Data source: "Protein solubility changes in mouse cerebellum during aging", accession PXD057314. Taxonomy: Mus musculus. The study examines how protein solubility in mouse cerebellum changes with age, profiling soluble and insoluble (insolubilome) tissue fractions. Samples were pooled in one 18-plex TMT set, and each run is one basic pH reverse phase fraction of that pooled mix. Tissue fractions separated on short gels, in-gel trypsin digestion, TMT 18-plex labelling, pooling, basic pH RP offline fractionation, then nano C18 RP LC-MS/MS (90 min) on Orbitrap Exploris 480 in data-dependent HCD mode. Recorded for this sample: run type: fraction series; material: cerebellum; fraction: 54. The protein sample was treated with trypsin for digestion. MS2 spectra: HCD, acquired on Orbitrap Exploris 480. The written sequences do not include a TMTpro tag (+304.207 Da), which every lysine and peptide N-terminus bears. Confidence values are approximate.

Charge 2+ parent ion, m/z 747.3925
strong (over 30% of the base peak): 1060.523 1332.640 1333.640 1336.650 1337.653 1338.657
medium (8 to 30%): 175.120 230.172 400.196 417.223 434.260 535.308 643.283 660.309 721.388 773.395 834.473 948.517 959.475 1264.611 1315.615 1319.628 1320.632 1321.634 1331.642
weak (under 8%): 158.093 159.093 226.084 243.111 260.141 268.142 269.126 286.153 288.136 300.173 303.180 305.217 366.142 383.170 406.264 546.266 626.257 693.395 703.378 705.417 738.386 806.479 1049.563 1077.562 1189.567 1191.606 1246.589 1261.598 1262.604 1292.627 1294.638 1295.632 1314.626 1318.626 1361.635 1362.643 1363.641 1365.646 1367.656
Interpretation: ETWLNENQR (0.99)
PTMs: only the fixed ones
Molecular formula: C58[13C]7H101N17[15N]2O21
Error: +7.3 ppm
Bonds covered: 8 of 8
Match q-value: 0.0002
Residues whose order the peaks leave open: none
Identified fragments:
ion	m/z
y1	175.120
y2	303.180
y3	417.223
y4	546.266
y5	660.309
y6	773.395
y7	959.475
y8	1060.523
b1	434.260
b2	535.308
b3	721.388
b4	834.473
b5	948.517
b6	1077.562
b7	1191.606
y1-NH3	158.093
y2-NH3	286.153
y3-NH3	400.196
y5-NH3	643.283
b3-H2O	703.378
a1	406.264
a3	693.395
a4	806.479
a6	1049.563
precursor-H2O^2	738.386
imm. W	159.093
whole tag	305.217